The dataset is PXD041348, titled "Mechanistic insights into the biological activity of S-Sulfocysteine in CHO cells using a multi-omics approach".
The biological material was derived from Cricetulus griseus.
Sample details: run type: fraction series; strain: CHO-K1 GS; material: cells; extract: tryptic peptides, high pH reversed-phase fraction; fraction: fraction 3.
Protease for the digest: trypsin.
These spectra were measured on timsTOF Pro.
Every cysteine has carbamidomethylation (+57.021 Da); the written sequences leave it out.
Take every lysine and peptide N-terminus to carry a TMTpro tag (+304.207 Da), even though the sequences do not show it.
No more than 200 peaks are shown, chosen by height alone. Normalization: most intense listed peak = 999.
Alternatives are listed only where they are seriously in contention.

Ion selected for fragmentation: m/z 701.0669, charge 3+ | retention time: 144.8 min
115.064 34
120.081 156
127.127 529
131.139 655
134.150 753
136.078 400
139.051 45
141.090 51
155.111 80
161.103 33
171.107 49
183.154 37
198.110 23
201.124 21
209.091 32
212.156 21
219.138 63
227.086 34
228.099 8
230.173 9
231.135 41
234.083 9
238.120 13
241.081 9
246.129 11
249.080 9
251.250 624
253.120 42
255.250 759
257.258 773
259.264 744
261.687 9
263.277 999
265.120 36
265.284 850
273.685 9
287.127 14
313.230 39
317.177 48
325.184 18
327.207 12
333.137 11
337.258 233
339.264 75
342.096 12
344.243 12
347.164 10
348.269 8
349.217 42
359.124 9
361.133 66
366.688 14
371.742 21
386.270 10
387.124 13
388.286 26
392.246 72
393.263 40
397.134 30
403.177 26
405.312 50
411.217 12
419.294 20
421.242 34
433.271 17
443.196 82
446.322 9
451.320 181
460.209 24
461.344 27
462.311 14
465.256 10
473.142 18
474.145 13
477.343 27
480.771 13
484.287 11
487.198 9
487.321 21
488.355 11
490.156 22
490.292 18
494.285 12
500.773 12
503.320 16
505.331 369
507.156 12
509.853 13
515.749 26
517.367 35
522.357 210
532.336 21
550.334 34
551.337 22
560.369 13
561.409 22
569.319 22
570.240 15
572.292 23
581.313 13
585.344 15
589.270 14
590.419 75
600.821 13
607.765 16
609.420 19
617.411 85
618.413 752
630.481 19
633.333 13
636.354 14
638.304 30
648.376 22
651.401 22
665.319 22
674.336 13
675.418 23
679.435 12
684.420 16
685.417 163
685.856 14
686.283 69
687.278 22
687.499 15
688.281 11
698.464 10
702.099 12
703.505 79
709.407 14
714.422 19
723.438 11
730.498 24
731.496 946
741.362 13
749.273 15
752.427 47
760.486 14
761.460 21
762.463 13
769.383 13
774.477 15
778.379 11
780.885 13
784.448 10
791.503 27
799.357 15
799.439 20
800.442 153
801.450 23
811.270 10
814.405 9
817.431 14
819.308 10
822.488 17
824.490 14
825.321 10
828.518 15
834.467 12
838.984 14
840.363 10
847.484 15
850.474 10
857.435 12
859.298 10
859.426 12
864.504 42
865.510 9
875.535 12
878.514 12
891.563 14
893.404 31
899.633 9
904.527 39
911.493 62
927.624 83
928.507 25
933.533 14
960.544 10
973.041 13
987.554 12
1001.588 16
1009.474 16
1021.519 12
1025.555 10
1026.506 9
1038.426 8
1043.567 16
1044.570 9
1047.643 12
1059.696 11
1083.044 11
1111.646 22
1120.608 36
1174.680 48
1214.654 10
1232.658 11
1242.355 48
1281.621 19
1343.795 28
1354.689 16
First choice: SLLLPVMDQDYAK 0.99
Elemental formula: C83[13C]14H159N17[15N]4O27S; Calculated monoisotopic mass: 2100.1786 Da; Precursor mass error: +0.1 ppm; Share of listed intensity explained: 40%; Precursor neutral mass: 2100.179 Da; Order taken from the database: P5-V6, M7-D8
Matched peaks: 731.496 = b4; 134.150 = reporter ion; 618.413 = b3; 131.139 = reporter ion; 127.127 = reporter ion; 136.078 = Imm-Y; 505.331 = b2; 522.357 = y2; 451.320 = y1; 685.417 = y3; 800.442 = y4; 927.624 = b6; 443.196 = internal-PVMD; 703.505 = a4; 590.419 = a3; 392.246 = b1; 686.283 = internal-PVMDQD; 928.507 = y5; 801.450 = y4 isotope; 490.156 = internal-MDQD; 487.321 = b2-H2O; 685.856 = y9++; 1026.506 = y6-NH3